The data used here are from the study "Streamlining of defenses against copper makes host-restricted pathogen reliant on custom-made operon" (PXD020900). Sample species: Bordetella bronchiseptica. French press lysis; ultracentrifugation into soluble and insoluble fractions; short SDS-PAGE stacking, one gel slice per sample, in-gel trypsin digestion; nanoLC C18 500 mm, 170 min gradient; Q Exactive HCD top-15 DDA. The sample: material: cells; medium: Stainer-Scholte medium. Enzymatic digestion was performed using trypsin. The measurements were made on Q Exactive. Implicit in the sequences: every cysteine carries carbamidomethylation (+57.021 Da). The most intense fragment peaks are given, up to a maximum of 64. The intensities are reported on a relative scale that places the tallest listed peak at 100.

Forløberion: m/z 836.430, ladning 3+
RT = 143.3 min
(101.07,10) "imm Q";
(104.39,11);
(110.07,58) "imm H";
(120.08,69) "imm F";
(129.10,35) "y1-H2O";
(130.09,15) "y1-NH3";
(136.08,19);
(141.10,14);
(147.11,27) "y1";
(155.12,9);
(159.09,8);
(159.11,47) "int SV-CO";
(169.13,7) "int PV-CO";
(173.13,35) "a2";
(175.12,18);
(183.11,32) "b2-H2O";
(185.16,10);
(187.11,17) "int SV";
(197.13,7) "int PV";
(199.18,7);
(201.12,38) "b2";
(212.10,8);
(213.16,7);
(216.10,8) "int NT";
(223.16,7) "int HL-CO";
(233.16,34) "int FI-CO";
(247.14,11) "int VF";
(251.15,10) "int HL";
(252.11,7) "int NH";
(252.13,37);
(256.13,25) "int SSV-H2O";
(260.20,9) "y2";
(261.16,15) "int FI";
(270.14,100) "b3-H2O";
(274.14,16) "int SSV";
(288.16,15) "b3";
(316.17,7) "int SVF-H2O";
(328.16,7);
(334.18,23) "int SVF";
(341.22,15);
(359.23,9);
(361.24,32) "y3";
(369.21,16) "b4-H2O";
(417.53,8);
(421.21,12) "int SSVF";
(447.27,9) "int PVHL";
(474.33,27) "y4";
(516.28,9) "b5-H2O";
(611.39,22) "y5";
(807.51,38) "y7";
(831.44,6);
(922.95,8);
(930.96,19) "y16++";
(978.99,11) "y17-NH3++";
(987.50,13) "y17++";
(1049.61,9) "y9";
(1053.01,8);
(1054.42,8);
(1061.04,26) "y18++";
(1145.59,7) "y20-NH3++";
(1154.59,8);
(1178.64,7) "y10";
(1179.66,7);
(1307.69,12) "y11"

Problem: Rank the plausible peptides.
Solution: {"LSSVFISNTNHEENQPVHLTLK": "very likely"}

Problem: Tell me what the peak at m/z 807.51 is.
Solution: Peak m/z 807.51 -> y7: the last 7 residues (PVHLTLK), charge 1+.

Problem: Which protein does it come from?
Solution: Electron transfer flavoprotein-ubiquinone oxidoreductase (L490_3493, A0ABR4RJ61), residues 451 to 472.